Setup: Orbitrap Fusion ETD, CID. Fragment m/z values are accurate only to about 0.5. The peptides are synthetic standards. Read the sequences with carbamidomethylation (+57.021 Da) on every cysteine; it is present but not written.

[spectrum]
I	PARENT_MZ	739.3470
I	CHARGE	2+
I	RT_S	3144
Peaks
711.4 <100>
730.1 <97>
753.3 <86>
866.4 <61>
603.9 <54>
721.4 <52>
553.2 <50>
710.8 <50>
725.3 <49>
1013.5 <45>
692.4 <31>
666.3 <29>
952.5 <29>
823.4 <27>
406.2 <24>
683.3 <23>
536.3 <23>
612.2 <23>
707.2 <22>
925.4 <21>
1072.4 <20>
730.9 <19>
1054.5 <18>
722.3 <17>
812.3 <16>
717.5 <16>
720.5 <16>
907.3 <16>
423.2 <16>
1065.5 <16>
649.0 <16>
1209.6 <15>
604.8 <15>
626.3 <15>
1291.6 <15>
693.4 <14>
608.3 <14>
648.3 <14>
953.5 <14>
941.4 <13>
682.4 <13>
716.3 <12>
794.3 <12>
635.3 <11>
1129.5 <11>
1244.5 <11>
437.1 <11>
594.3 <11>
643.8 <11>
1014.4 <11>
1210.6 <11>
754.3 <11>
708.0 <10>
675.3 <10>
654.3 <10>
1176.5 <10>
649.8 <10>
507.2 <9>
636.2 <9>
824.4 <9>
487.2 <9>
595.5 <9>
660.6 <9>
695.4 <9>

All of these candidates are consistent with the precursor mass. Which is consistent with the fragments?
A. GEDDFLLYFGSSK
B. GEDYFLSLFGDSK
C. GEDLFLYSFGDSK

B, i.e. GEDYFLSLFGDSK.

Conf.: firm
Peak labels: 730.1 (precursor-H2O++), 753.3 (y7), 866.4 (y8), 553.2 (y5), 710.8 (y12++), 725.3 (b6), 1013.5 (y9), 666.3 (y6), 406.2 (y4), 612.2 (b5), 707.2 (b6-H2O), 925.4 (b8), 1072.4 (b9), 1054.5 (b9-H2O), 812.3 (b7), 907.3 (b8-H2O), 1291.6 (y11), 648.3 (y6-H2O), 794.3 (b7-H2O), 1129.5 (b10), 1244.5 (b11), 437.1 (a4), 1014.4 (y9 isotope), 754.3 (y7 isotope), 1176.5 (y10), 507.2 (y9++)